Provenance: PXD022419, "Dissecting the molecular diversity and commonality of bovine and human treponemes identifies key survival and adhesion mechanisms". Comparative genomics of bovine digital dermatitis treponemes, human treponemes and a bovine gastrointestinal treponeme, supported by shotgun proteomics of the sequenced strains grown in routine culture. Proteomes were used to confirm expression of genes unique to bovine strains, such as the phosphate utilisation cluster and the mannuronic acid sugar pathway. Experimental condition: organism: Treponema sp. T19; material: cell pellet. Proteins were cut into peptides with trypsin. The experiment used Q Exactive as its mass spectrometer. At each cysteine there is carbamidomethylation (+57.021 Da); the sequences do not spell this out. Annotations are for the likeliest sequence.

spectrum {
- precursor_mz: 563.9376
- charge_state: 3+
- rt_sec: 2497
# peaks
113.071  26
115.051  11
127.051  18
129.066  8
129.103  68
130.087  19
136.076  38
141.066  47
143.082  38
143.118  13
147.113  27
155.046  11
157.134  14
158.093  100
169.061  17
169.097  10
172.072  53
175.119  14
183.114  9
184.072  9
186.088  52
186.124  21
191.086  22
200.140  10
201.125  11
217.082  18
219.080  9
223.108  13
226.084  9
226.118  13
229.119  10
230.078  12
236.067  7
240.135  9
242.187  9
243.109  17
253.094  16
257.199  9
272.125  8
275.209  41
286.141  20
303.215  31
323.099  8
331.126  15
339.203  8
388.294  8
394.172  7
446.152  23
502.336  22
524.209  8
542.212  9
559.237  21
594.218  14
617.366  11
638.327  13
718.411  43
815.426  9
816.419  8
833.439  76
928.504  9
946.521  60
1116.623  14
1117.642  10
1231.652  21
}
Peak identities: 158.093 (y1-17), 136.076 (imm. Y), 303.215 (y2), 191.086 (a2), 175.119 (y1), 638.327 (y5), 219.080 (b2)
Best candidate: SMIESYNNLYGDKR
Match confidence: probable
Modified residues: none; Chemical formula: C72H112N20O25S; Calculated mass: 1688.7828 Da; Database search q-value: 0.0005; Source protein: Peptidase M20 dimerisation domain-containing protein (HMPREF9195_00458, A0AA87TFN8); Observed mass: 1688.791 Da